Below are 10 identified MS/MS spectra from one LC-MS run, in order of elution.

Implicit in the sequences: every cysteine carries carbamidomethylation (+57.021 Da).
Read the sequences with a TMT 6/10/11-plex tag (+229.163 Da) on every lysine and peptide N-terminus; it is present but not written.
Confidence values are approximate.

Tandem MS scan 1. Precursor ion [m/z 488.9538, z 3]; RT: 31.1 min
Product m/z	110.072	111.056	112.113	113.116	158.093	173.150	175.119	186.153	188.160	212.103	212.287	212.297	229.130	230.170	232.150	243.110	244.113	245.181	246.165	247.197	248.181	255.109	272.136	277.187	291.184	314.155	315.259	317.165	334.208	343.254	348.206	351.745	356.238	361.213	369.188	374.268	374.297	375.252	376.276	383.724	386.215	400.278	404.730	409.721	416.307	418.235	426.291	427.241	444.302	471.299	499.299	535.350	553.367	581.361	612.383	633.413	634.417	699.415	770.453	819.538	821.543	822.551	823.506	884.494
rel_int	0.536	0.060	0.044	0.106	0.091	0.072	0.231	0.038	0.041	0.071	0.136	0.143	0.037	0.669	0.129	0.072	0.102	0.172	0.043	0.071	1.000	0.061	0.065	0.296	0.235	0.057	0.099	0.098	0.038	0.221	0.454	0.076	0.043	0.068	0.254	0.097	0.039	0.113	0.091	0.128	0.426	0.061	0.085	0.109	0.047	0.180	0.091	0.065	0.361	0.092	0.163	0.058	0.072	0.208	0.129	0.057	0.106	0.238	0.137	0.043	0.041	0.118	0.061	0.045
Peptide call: LTHNASLIPNR, very high
Modifications: only the fixed ones; Precursor error: -1.1 ppm; Bond coverage: 9 of 10
Identified fragments:
intact tag	230.17
imm. H	110.07
b4(2+)	348.21
y3	386.22
b2	444.30
y3-NH3	369.19
y6	699.42
b3(2+)	291.18
y1	175.12
b1	343.25
b3	581.36
b6-H2O(2+)	418.24
y4	499.30
y7	770.45
y5	612.38
b5(2+)	383.72
a1	315.26
y1-NH3	158.09
b2-H2O	426.29
a3	553.37
int(PN)	212.10
y2-NH3	272.14
b6(2+)	427.24
a2	416.31
y8	884.49

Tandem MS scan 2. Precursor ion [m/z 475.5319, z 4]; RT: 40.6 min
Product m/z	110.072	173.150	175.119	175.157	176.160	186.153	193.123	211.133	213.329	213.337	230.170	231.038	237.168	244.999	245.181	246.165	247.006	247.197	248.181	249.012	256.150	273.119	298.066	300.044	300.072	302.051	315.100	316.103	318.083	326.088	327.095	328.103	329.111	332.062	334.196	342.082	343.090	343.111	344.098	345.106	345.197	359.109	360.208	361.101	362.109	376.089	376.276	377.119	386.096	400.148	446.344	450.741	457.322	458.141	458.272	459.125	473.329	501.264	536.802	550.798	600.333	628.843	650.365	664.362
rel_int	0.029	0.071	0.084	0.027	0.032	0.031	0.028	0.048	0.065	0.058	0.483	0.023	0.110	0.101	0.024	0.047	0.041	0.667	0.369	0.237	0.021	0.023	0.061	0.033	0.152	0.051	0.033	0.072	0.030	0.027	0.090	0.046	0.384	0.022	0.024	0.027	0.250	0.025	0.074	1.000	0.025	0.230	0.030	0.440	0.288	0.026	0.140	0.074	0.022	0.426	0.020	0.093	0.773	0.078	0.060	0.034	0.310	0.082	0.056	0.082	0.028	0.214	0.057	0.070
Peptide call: DGQRVDTVVGAVPK, high
Modifications: only the fixed ones; Precursor error: -0.3 ppm; Bond coverage: 9 of 13; From protein: Thioredoxin 1 (trxA, P12243)
Identified fragments:
intact tag	230.17
y2	473.33
b10(2+)	628.84
y1	376.28
y2(2+)	237.17
b6(2+)	450.74
b7(2+)	501.26
b8(2+)	550.80
b11(2+)	664.36
b9(2+)	600.33
b1	345.20

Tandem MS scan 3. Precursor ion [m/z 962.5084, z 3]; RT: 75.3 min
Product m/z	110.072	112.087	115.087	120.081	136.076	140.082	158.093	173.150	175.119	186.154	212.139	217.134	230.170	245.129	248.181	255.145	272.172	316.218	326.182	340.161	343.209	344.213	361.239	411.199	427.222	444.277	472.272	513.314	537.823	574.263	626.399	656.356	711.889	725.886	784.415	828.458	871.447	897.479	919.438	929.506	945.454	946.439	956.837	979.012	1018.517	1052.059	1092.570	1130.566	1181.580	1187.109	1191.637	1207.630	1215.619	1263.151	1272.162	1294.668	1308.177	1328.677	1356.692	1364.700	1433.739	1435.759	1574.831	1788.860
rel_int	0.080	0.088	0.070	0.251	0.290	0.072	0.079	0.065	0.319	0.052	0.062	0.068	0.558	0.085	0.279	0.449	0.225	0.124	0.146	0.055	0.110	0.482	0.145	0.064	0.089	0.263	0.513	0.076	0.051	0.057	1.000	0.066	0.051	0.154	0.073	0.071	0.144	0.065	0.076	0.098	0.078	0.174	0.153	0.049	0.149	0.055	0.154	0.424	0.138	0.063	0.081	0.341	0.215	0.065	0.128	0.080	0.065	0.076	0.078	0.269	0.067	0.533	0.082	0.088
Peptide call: NQPSQSFYIRPFVYTSDLGIAPR, very high
Modifications: only the fixed ones; Precursor error: -1.4 ppm; Bond coverage: 19 of 22; From protein: Branched-chain-amino-acid aminotransferase (ilvE, Q31PG0)
Identified fragments:
y6	626.40
intact tag	230.17
y13	1435.76
b2	472.27
b1	344.21
y2-NH3	255.15
b17(2+)	1130.57
y21(2+)	1207.63
y1	175.12
imm. Y	136.08
a2	444.28
imm. F	120.08
y2	272.17
b19(2+)	1215.62
y10	1092.57
b10(2+)	725.89
parent-NH3(3+)	956.84
b7	1018.52
y3-NH3	326.18
b6	871.45
b8	1181.58
b20(2+)	1272.16
a1	316.22
y3	343.21
y9	929.51
imm. R-NH3	112.09
int(PF)	245.13
y14-NH3	1574.83
y11	1191.64
b9	1294.67
y1-NH3	158.09
y5	513.31
b5	784.42
y8	828.46
int(PF-CO)	217.13
b10-NH3	1433.74
b4	656.36
b13(2+)	897.48
b20-H2O(2+)	1263.15
b18(2+)	1187.11
b14(2+)	979.01

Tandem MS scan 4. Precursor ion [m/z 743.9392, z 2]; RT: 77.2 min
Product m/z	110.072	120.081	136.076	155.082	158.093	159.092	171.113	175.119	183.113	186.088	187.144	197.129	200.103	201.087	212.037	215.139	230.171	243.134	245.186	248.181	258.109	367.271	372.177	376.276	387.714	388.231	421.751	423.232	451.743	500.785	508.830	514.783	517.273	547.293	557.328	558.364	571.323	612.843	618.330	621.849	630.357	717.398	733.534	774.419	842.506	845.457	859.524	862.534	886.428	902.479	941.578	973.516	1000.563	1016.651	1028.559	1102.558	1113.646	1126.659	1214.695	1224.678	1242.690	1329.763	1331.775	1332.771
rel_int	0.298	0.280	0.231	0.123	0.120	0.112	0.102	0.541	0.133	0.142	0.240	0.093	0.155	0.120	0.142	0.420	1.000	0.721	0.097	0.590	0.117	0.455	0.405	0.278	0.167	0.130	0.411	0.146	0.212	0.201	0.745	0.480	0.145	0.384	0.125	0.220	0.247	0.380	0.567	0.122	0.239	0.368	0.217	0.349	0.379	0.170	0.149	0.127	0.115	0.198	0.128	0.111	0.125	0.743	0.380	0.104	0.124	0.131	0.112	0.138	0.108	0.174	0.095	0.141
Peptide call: RLEVDGELTLL, high
Modifications: only the fixed ones; Precursor error: +2.2 ppm; Bond coverage: 4 of 10; From protein: Asparaginase (Synpcc7942_0166, Q31RX1)
Identified fragments:
intact tag	230.17
b7(2+)	514.78
b5(2+)	421.75
b9-H2O(2+)	612.84
b7	1028.56
b8(2+)	571.32
b9-H2O	1224.68
a7	1000.56
b9(2+)	621.85
a9	1214.70
b9	1242.69
y2	245.19

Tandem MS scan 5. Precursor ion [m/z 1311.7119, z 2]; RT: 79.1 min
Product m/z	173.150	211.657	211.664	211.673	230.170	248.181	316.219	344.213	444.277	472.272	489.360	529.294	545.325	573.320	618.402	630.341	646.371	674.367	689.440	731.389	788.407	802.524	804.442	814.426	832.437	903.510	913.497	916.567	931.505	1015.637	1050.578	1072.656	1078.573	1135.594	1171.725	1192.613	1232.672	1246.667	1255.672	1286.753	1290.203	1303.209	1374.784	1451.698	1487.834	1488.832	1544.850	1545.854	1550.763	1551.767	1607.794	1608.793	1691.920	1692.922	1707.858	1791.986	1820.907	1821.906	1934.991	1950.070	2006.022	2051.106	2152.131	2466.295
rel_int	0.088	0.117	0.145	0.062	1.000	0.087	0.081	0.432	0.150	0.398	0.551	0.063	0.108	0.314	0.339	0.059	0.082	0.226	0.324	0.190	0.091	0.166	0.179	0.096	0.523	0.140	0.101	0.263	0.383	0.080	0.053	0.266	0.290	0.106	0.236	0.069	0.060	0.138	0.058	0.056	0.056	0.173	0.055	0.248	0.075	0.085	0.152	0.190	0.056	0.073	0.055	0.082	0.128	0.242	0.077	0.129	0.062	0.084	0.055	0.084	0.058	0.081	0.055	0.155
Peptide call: NQTTGTVFGGGSDVGVNLAEKL, very high
Modifications: only the fixed ones; Precursor error: +1.0 ppm; Bond coverage: 19 of 21; From protein: Phosphate-binding protein (Synpcc7942_2444, Q31KE5)
Identified fragments:
intact tag	230.17
y2	489.36
b6	832.44
b1	344.21
b2	472.27
b7	931.51
y3	618.40
y4	689.44
b3	573.32
b8	1078.57
y8	1072.66
y6	916.57
b13	1451.70
y15 isotope	1692.92
y9	1171.73
b4	674.37
b5	731.39
y14 isotope	1545.85
a6	804.44
parent-NH3(2+)	1303.21
y5	802.52
y14	1544.85
a2	444.28
a7	903.51
y15	1691.92
a3	545.33
b9	1135.59
b7-H2O	913.50
b6-H2O	814.43
y13 isotope	1488.83
b17 isotope	1821.91
b15 isotope	1608.79
a4	646.37
a1	316.22
y7	1015.64
y13	1487.83
b14 isotope	1551.77
b10	1192.61
b17	1820.91
b14	1550.76
y10	1286.75
b15	1607.79
a8	1050.58

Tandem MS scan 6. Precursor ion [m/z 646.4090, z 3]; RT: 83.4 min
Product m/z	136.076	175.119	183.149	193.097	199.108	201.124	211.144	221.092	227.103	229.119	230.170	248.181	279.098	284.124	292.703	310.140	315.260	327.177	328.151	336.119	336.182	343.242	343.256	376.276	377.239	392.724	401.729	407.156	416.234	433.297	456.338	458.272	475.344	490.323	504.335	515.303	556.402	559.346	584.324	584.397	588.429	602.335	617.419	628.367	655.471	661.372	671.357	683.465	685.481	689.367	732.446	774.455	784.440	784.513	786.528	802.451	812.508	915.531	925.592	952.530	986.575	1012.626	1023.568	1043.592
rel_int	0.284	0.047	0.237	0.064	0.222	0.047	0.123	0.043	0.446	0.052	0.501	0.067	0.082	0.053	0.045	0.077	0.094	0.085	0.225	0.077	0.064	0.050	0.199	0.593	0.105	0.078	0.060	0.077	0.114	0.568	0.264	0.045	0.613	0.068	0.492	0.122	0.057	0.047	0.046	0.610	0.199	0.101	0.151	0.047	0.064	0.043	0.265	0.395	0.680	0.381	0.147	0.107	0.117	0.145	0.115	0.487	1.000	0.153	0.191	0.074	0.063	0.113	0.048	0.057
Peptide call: ILQVEIPETPIVK, very high
Modifications: only the fixed ones; Precursor error: +1.9 ppm; Bond coverage: 11 of 12
Identified fragments:
b5	812.51
y4	685.48
y2	475.34
b3	584.40
y1	376.28
intact tag	230.17
int(PE)	227.10
b4	683.47
b2	456.34
int(IP-CO)	183.15
int(PET)	328.15
int(TP)	199.11
y3	588.43
b1	343.26
b6	925.59
a5	784.51
int(IP)	211.14
y5	786.53
y7	1012.63
a1	315.26
int(PET-H2O)	310.14
a4	655.47
a3	556.40
int(VE)	229.12
y4(2+)	343.24
int(VE-CO)	201.12

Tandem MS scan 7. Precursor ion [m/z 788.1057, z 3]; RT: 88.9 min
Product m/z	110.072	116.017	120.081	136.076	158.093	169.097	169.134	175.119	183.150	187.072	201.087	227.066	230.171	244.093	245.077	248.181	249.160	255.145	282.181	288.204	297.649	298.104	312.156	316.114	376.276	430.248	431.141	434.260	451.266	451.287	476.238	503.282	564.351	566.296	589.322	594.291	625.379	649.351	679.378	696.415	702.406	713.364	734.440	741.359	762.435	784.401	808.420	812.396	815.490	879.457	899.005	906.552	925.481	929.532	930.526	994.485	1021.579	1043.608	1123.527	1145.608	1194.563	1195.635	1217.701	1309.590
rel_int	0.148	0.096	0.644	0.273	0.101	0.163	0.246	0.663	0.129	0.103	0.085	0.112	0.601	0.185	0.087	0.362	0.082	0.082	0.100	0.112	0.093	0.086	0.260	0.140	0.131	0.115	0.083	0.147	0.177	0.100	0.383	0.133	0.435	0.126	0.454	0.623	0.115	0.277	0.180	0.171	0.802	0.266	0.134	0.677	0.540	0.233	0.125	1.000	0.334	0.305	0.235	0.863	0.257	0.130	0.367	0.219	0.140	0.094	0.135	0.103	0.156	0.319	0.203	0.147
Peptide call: MDILINSEPVDPLATIVHR, very high
Modifications: only the fixed ones; Precursor error: +1.0 ppm; Bond coverage: 11 of 18
Identified fragments:
y8	906.55
b4	702.41
y1	175.12
intact tag	230.17
b3	589.32
b2	476.24
b5	815.49
int(PVD)	312.16
y11	1217.70
y6	696.42
imm. H	110.07
y9	1021.58
b6	929.53
y5	625.38
b8	1145.61
y1-NH3	158.09
int(PLA)	282.18
Probable second peptide in the scan: GFCFAIQDAEDAEDIYIR (3+, m/z 788.05): y2 288.20, b2 434.26, y3 451.27, y4 564.35, b3 594.29, y5 679.38, b4 741.36, y6 808.42, b5 812.40, y7 879.46, b6 925.48, y8 994.49, y9 1123.53, y10 1194.56, y11 1309.59

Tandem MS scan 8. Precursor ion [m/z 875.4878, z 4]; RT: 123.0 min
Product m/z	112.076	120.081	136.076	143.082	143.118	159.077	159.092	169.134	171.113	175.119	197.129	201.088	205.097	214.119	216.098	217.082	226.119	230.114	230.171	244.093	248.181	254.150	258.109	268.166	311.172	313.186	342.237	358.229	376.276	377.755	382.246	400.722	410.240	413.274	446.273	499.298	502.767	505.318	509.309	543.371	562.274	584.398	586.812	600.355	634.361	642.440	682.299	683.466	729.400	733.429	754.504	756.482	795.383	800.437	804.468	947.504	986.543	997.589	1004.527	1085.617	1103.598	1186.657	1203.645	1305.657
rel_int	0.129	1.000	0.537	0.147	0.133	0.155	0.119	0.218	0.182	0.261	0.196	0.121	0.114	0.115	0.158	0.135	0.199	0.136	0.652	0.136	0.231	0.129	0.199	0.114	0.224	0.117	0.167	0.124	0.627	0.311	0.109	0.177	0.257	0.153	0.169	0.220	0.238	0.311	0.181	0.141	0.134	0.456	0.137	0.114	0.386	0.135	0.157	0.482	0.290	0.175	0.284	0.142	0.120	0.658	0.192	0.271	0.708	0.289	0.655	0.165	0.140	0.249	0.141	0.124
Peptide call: IVAAVAADGLASDVFGAAGLSQVTVPTLIWGGSR, high
Modifications: only the fixed ones; Precursor error: +3.9 ppm; Bond coverage: 9 of 33; From protein: DUF1400 domain-containing protein (Synpcc7942_0391, Q31R96)
Identified fragments:
imm. F	120.08
y9	986.54
intact tag	230.17
b5	683.47
b4	584.40
y12-H2O(2+)	634.36
b9	997.59
b6	754.50
y1	175.12
y11	1186.66
int(AAD)	258.11
y10	1085.62
int(ADG)	244.09
y5	562.27
imm. W	159.09
int(AAVA)	313.19
Probable second peptide in the scan: QIEEAFGVSAAAPVGGVVVAAAAGAAAEAVEEK (4+, m/z 875.23): y1 376.28, y2 505.32, b3 600.36, b4 729.40, y4 733.43, b5 800.44, y5 804.47, b6 947.50, b7 1004.53, b8 1103.60, y10 1203.65

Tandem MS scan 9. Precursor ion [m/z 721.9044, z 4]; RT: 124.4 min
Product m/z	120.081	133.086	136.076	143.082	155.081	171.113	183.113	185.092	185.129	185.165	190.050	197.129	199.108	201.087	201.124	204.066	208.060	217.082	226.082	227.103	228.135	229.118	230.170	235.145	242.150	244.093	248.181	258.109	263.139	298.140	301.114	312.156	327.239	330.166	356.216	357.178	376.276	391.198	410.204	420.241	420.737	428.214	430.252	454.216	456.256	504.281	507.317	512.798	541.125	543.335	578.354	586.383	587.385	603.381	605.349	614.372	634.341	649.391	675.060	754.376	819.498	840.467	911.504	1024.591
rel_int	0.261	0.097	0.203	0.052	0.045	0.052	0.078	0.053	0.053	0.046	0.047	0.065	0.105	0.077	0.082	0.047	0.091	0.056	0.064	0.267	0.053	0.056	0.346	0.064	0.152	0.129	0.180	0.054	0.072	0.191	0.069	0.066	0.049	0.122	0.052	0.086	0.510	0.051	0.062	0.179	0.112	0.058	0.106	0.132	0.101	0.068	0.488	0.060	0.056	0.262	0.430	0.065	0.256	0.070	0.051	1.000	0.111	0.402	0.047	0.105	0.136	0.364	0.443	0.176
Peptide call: AEIAPEALNEGAEVLSELVAAAMK, high
Modifications: only the fixed ones; Precursor error: +7.5 ppm; Bond coverage: 11 of 23; From protein: Nucleoid-associated protein Synpcc7942_0464 (Synpcc7942_0464, Q8GMT0)
Identified fragments:
b4	614.37
y1	376.28
y2	507.32
b7	911.50
y3	578.35
y4	649.39
b6	840.47
intact tag	230.17
int(PE)	227.10
b3	543.34
int(APE)	298.14
b8	1024.59
int(VAA)	242.15
y6	819.50
int(NE)	244.09
int(LSE)	330.17
b2	430.25
int(PE-CO)	199.11
int(LNE)	357.18
int(LS)	201.12
int(LS-H2O)	183.11
int(EA)	201.09
int(NEG)	301.11
int(LSE-H2O)	312.16
int(NE-H2O)	226.08
int(EALN)	428.21
int(EV)	229.12
int(SE)	217.08
int(EGA)	258.11
int(LN)	228.14
int(IA)	185.13
int(VA)	171.11
int(AA)	143.08

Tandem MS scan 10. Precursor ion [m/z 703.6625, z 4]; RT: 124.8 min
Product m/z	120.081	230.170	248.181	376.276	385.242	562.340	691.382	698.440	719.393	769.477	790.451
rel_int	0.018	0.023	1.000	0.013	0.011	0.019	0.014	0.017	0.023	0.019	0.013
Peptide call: VQVAAAIDALVDVIVDTVVEGEK, high
Modifications: only the fixed ones; Precursor error: +5.8 ppm; Bond coverage: 6 of 22; From protein: Bacterial nucleoid protein Hbs (Synpcc7942_2248, Q31KZ1)
Identified fragments:
intact tag	230.17
y3	562.34
b6	769.48
b5	698.44
y4	691.38
y5	790.45
y1	376.28

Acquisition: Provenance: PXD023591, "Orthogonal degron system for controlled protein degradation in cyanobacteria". The sample was prepared from Synechococcus elongatus PCC 7942 = FACHB-805. Experimental condition: strain: PCC 7942; method: TMT labelling, nanoLC-MS/MS Q Exactive HF-X, HCD DDA; mixed conditions: uninduced, 2 h induced, 4 h induced degron system (3 replicates each). Protease used: trypsin.